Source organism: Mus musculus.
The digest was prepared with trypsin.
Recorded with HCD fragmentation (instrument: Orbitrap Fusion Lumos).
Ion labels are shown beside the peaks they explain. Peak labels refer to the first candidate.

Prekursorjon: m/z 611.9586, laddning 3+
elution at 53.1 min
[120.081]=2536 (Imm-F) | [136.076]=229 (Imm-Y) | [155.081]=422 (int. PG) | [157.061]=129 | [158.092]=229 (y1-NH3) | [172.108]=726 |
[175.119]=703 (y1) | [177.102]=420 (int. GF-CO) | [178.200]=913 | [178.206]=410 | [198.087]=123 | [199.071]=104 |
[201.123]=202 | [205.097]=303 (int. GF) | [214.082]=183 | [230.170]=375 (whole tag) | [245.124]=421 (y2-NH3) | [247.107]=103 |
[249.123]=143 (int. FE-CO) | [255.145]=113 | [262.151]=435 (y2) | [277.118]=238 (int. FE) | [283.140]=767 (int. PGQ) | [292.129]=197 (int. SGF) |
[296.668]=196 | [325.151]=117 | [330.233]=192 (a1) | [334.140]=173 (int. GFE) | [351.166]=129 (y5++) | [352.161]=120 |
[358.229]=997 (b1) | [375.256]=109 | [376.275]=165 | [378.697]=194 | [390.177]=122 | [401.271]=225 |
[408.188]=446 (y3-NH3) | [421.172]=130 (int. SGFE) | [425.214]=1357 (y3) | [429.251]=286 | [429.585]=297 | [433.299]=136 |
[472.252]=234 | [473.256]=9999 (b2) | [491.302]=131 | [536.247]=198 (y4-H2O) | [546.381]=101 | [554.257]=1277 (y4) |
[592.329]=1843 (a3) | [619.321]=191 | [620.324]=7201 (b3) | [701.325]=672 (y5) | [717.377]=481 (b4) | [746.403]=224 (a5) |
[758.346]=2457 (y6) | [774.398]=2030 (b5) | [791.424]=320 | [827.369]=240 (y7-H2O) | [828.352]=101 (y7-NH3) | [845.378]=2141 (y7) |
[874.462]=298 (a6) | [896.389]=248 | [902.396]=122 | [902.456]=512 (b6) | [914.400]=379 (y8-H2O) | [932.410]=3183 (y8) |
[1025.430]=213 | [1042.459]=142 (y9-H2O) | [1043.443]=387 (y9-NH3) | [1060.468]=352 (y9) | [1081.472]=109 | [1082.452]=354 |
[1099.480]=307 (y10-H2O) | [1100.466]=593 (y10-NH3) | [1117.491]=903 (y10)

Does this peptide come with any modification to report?
Yes, the peptide has a TMT 6/10/11-plex tag on the N-terminus.

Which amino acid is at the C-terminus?
Arginine, written R.

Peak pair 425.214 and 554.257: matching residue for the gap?
For a gap of 129.043, the match is glutamate (E), with residue mass 129.043.

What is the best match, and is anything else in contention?
[+229.1629]-QDFPGQSSGFEYSR [99%]

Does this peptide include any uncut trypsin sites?
No missed sites.

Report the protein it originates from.
Cystathionine gamma-lyase (Cth, Q8VCN5), residues 48 to 61.